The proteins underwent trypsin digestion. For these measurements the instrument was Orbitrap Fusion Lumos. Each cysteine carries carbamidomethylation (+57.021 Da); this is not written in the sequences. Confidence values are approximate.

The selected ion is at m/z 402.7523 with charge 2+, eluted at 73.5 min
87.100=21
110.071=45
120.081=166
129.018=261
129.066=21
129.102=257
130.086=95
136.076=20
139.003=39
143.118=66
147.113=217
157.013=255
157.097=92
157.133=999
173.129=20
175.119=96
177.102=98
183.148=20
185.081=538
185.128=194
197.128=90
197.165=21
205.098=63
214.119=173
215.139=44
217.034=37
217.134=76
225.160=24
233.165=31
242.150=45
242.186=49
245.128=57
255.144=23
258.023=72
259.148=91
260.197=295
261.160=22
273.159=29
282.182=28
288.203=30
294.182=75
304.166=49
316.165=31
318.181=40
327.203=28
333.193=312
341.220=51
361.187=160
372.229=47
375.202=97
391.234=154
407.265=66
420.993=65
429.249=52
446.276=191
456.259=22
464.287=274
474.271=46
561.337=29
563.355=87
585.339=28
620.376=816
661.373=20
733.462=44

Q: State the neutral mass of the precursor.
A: Evaluating 2 × (m/z − 1.00728) gives 803.490 Da.

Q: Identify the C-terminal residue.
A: K, that is, lysine.

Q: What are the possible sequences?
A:
* ALGVGFLK: 0.99

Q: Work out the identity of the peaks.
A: {"157.133": "a(2)", "620.376": "y(6)", "260.197": "y(2)", "464.287": "y(4)", "129.102": "y(1)-H2O", "147.113": "y(1)", "185.128": "b(2)", "446.276": "y(4)-H2O", "214.119": "int(GVG)", "120.081": "immonium F", "361.187": "int(GVGF)", "177.102": "int(GF-CO)", "130.086": "y(1)-NH3", "157.097": "int(GV)", "563.355": "y(5)", "407.265": "y(3)", "205.098": "int(GF)", "341.220": "b(4)", "242.186": "y(2)-H2O", "304.166": "int(VGF)", "242.150": "b(3)", "733.462": "y(7)", "318.181": "int(GFL)", "233.165": "int(FL-CO)", "327.203": "int(LGVG)", "282.182": "y(5)++", "261.160": "int(FL)"}

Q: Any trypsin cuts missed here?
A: Zero.

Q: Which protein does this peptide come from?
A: Lipocalin/cytosolic fatty-acid binding domain-containing protein (g.17506, A0A1B6FG54, Cuerna arida), residues 53 to 60.

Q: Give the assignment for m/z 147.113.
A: The signal at m/z 147.113 is annotated y(1): the last residue (K), charge 1+.